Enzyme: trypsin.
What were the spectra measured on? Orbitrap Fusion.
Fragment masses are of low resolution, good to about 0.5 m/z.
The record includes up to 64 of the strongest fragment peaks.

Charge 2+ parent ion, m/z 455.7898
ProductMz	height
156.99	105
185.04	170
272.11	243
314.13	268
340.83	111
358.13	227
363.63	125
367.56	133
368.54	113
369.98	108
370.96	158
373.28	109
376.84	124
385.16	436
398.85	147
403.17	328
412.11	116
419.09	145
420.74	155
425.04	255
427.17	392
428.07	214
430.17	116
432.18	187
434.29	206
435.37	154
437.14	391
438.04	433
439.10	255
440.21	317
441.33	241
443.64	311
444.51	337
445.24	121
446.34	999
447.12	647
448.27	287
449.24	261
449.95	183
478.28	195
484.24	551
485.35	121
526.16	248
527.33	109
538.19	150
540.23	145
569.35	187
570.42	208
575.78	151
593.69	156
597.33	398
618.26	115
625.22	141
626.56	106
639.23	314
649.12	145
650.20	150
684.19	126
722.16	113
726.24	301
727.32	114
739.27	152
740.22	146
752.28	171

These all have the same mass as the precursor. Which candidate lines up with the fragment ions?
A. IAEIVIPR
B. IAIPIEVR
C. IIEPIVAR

Candidate A: IAEIVIPR. A count of matched b and y ions gives 12 for A, 5 for B and 2 for C.

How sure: 99%
What each peak is:
ion	m/z
y1-H2O or a2	156.99
b2	185.04
y2	272.11
b3	314.13
y6++	363.63
y3	385.16
b4	427.17
y4	484.24
y4 13C	485.35
b5	526.16
b5 13C	527.33
y5	597.33
b6	639.23
y6	726.24
y6 13C	727.32